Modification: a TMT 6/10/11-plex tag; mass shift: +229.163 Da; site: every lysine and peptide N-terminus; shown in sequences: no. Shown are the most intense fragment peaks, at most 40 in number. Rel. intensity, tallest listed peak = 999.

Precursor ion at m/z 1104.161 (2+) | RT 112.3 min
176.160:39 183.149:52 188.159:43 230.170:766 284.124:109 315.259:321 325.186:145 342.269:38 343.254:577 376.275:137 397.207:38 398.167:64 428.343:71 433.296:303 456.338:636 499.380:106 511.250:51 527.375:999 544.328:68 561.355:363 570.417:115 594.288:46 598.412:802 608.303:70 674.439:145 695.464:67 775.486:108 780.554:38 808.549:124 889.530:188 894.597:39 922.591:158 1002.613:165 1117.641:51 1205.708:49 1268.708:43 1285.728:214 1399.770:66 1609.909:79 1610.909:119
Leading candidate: ILAAPINPADINTIQGK
Conf.: 99%
Modifications: only the fixed ones
Formula: C94[13C]8H173N23[15N]2O28
Theoretical neutral mass: 2206.3091 Da
Intensity explained: 97%
Bonds covered: 15 of 16
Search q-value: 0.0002
Observed mass: 2206.307 Da
Annotation: 527.375 is b3; 598.412 is b4; 230.170 is intact tag; 456.338 is b2; 343.254 is b1; 561.355 is y3; 315.259 is a1; 433.296 is y2; 1285.728 is y10; 889.530 is y6; 1002.613 is y7; 922.591 is b7; 674.439 is y4; 325.186 is int(PIN); 376.275 is y1; 808.549 is b6; 1610.909 is y13 M+1; 570.417 is a4; 284.124 is int(PAD); 775.486 is y5; 499.380 is a3; 1609.909 is y13; 428.343 is a2; 608.303 is int(PINPAD); 544.328 is y3-NH3; 695.464 is b5; 1399.770 is y11; 398.167 is int(NPAD); 1117.641 is y8; 511.250 is int(PADIN); 1205.708 is b10; 1268.708 is y10-NH3; 894.597 is a7; 780.554 is a6; 397.207 is int(PADI)

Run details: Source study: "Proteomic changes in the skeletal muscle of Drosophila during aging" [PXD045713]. Source organism: Drosophila melanogaster. Experimental condition: run type: fraction series; strain: w1118; material: thorax (skeletal muscle), male; mixed conditions: age 1 week and 8 weeks; fraction: 8. enzyme=trypsin. The spectra come from Orbitrap Fusion, and fragmentation was by HCD.